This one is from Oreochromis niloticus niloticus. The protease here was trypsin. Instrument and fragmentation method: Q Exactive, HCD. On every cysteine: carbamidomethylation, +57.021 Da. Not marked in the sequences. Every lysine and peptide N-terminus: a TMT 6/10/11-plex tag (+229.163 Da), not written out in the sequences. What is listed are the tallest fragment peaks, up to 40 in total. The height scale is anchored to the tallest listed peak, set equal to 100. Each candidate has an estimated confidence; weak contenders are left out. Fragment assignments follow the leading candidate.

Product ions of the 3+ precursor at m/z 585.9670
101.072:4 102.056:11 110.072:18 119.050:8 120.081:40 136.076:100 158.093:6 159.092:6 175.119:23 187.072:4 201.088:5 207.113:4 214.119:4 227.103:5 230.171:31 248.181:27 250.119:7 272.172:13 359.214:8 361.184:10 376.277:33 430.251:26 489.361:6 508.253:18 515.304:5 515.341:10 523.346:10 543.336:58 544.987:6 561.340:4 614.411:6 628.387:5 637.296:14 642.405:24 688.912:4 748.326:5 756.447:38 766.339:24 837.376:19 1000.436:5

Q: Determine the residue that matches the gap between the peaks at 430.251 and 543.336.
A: The spacing comes out at 113.085. That corresponds to leucine or isoleucine (L/I), residue mass 113.084.

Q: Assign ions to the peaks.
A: [(175.12, "y1"), (361.18, "y3"), (508.25, "y4"), (637.30, "y5"), (766.34, "y6"), (837.38, "y7"), (1000.44, "y8"), (359.21, "b1"), (430.25, "b2"), (543.34, "b3"), (642.41, "b4"), (756.45, "b5"), (158.09, "y1-NH3"), (748.33, "y6-H2O"), (515.34, "a3"), (614.41, "a4"), (187.07, "int. GE"), (201.09, "int. AE"), (214.12, "int. VN"), (102.06, "imm(E)"), (120.08, "imm(F)"), (136.08, "imm(Y)"), (230.17, "tag ion")]

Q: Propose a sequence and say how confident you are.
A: EALVNYAEEFGER
Est. probability: 99%
Other candidates: none in contention

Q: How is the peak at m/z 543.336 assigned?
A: Peak m/z 543.336 -> b3: the first 3 residues (EAL), charge 1+.

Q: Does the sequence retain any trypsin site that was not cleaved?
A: It has none.

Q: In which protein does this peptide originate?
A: Cytochrome P450 2K1 (LOC109201929, A0A669C5X3), residues 148 to 160.